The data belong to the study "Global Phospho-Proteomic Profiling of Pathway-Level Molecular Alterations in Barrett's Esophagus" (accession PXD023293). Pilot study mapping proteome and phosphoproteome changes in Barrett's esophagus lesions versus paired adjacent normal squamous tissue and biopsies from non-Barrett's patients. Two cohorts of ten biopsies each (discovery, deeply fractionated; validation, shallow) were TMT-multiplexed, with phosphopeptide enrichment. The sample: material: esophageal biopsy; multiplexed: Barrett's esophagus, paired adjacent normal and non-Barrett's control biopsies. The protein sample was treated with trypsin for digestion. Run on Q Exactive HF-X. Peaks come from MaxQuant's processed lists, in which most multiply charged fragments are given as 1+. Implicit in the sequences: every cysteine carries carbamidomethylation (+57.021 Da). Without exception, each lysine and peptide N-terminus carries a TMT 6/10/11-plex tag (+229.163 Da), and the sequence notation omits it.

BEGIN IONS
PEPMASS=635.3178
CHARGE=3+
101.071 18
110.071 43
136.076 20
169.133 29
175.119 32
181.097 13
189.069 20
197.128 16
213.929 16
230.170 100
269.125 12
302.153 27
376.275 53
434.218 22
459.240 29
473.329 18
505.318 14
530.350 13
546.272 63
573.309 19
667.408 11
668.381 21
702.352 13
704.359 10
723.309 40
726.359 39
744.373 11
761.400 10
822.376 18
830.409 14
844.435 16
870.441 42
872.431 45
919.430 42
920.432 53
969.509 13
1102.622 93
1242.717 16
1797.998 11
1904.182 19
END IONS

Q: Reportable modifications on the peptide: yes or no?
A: No.

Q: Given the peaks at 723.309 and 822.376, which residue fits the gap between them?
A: Between the peaks lies a gap of 99.067, matching valine (V), for which the residue mass is 99.068.

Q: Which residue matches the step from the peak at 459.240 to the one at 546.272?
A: The difference is 87.032, which corresponds to serine (S), residue mass 87.032.

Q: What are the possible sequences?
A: NDSPTQIPVSSDVCR
Confidence: near certain, 99%

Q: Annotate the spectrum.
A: 230.170 = intact tag, 546.272 = b3+, 872.431 = b6+, 919.430 = y8+, 723.309 = y6+, 726.359 = b5-H2O+, 175.119 = y1+, 459.240 = b2+, 434.218 = y3+, 822.376 = y7+, 101.071 = imm Q, 844.435 = a6+, 744.373 = b5+

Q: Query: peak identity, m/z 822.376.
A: The ion y7+ gives the peak at m/z 822.376; it corresponds to the last 7 residues (VSSDVCR), charge 1+.